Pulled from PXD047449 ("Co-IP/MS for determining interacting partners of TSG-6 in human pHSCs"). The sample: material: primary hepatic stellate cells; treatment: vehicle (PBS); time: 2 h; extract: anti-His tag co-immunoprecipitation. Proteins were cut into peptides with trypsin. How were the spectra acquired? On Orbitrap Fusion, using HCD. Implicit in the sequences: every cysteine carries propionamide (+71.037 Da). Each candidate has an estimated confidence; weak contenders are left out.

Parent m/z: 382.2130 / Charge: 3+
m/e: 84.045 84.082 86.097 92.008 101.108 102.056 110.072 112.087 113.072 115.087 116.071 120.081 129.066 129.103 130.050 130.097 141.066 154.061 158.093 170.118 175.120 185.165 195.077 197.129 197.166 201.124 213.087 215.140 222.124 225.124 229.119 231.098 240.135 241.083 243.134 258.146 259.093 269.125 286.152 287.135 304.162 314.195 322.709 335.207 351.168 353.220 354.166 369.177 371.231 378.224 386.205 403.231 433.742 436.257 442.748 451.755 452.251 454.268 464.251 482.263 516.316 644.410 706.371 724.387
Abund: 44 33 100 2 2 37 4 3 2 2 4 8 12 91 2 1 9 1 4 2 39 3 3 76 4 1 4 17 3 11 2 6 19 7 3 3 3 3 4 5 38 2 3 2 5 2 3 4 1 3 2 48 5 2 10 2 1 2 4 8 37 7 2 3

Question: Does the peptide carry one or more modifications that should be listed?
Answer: No modifications to list.

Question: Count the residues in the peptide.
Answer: Residue count: 9.

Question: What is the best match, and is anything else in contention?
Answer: ELEEKLVER - 0.99

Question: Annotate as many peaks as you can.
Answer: y1 (175.120) | y2 (304.162) | y3 (403.231) | y4 (516.316) | y5 (644.410) | y5^2+ (322.709) | y7^2+ (451.755) | b2 (243.134) | y1-NH3 (158.093) | y2-H2O (286.152) | y2-NH3 (287.135) | y3-NH3 (386.205) | y5-NH3^2+ (314.195) | y6-H2O^2+ (378.224) | y7-H2O^2+ (442.748) | b2-H2O (225.124) | b3-H2O (354.166) | b6-H2O (724.387) | a1 (102.056) | a2 (215.140) | VE-CO internal (201.124) | VE internal (229.119) | EE-CO internal (231.098) | EK-H2O internal (240.135) | EE-H2O internal (241.083) | EK internal (258.146) | EE internal (259.093) | EKL-H2O internal (353.220) | EKL internal (371.231) | imm E-H2O (84.045) | imm K-NH3 (84.082) | imm L/I (86.097) | imm K (101.108) | imm R-NH3 (112.087)

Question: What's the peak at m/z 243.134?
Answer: m/z 243.134 corresponds to b2, i.e. the first 2 residues (EL), charge 1+.

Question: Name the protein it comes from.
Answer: Ankycorbin (RAI14, Q9P0K7), residues 555 to 563.

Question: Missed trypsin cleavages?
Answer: The peptide has 1, after K5.

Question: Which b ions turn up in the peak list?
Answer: b2.